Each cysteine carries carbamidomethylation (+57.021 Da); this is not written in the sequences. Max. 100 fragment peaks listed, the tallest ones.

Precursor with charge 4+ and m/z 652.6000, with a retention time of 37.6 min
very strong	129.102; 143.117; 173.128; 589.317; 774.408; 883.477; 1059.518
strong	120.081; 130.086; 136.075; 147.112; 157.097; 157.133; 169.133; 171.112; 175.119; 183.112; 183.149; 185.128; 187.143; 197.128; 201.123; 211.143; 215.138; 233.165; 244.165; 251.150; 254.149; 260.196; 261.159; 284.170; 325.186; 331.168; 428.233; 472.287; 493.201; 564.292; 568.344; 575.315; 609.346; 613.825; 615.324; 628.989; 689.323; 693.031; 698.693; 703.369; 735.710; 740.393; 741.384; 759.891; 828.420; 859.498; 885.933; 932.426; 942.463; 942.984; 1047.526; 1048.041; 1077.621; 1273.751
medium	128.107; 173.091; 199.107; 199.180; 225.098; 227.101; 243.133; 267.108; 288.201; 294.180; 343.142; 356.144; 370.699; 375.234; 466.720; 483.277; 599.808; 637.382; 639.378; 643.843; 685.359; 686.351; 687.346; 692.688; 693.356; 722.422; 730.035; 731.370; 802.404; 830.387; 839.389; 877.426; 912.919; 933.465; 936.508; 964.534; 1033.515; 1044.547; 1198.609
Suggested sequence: VTAIEPIINHGGASASTQHLHPSLR isolated at M+1
Posterior probability: 85%
Alternatives: VTAIEPIIN[+0.9840]HGGASASTQHLHPSLR, 5%
Modified residues: none
Molecular formula: C113H184N36O35
Monoisotopic mass: 2605.3725 Da
Explained intensity: 23%
Protein match: Protein ELYS (AHCTF1, Q8WYP5)
Position in protein: 126-150
Peak annotations for the leading candidate: {"175.119": "y1", "288.201": "y2", "375.234": "y3", "472.287": "y4", "609.346": "y5", "722.422": "y6", "859.498": "y7", "828.420": "y16^2+", "741.384": "y21^3+", "201.123": "b2", "759.891": "b16^2+", "942.984": "b19^2+", "628.989": "b19^3+", "615.324": "y11-17^2+", "933.465": "y18-17^2+", "183.112": "b2-18", "254.149": "b3-18", "173.128": "a2", "244.165": "a3"}

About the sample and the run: The sample was taken from Homo sapiens. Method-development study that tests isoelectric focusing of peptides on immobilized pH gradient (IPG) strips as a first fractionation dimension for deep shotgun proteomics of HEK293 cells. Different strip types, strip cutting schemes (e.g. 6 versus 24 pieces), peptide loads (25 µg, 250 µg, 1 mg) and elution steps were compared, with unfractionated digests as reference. Recorded for this sample: run type: fraction series; strain: HEK293; material: cells; dose: 1 mg peptide; fraction: 04. Proteins were subjected to digestion with trypsin. Ions fragmented via HCD.